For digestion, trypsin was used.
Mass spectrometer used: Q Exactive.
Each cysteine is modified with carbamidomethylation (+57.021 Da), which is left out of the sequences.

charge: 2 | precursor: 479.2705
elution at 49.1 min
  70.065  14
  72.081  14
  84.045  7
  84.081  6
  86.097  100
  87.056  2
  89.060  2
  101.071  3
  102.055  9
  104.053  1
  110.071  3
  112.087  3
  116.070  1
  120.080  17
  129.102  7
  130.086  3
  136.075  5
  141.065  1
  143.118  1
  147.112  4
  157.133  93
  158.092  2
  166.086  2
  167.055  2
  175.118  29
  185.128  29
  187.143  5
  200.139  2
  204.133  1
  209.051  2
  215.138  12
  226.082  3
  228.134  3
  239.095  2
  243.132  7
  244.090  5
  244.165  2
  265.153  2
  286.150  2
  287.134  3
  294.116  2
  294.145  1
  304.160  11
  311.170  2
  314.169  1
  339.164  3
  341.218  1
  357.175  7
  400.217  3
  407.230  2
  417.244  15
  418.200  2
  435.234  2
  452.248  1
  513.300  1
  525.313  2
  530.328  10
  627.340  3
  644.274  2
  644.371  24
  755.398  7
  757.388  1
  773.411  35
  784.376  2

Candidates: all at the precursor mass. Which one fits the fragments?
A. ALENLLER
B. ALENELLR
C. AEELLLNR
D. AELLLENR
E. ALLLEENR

Option A, ALENLLER. Matched b and y fragment ions: 8 for A, 6 for B, 1 for C, 4 for D and 4 for E.

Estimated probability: 0.99
Annotated peaks:
86.10 → imm(L/I)
157.13 → a2
773.41 → y6
185.13 → b2
175.12 → y1
644.37 → y5
417.24 → y3
215.14 → internal LE-CO
304.16 → y2
530.33 → y4
102.06 → imm(E)
755.40 → y6-H2O
84.05 → imm(E-H2O)
243.13 → internal LE
357.18 → internal LEN
244.09 → internal EN
287.13 → y2-NH3
627.34 → y5-NH3
339.16 → internal LEN-H2O
400.22 → y3-NH3
112.09 → imm(R-NH3)
228.13 → internal NL
226.08 → internal EN-H2O
158.09 → y1-NH3
286.15 → y2-H2O
200.14 → internal NL-CO
87.06 → imm(N)
435.23 → y7-NH3 2+
513.30 → y4-NH3
341.22 → internal NLL
314.17 → b3